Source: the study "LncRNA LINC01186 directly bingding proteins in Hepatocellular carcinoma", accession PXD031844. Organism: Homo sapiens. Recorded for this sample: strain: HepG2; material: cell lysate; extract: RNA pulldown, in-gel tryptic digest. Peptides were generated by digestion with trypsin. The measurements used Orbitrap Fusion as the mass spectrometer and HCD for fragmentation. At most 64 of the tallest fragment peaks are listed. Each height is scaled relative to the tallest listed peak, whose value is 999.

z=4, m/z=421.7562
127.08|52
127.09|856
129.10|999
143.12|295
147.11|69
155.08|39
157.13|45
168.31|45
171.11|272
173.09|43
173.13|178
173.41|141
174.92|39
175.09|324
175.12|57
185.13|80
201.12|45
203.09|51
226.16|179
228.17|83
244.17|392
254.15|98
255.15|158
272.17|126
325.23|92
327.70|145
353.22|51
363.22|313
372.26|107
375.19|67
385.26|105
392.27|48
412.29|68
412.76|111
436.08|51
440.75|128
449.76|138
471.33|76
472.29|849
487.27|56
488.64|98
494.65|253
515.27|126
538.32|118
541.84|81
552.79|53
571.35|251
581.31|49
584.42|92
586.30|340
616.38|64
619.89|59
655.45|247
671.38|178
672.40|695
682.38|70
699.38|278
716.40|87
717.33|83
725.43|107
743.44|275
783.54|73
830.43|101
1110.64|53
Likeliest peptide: AMSARAEAIKALVKPK
Estimated probability: 0.99
Theoretical neutral mass: 1682.9865 Da
Bonds covered: 10 of 15
Protein match: Large ribosomal subunit protein eL29 (RPL29, P47914)
Organism: Homo sapiens
Precursor neutral mass: 1682.996 Da
Fragment matches: 129.10 y1-H2O, 147.11 y1, 175.09 a2, 203.09 b2, 226.16 y2-H2O, 244.17 y2, 372.26 y3, 392.27 y7++, 471.33 y4, 494.65 y14+++, 538.32 y15+++, 584.42 y5, 655.45 y6, 717.33 b7, 783.54 y7
Further peaks fit a co-eluting peptide: VATVSLPR, 2+, precursor 421.76. Ions: 171.11 b2, 175.12 y1, 385.26 y3, 472.29 y4, 571.35 y5, 672.40 y6, 743.44 y7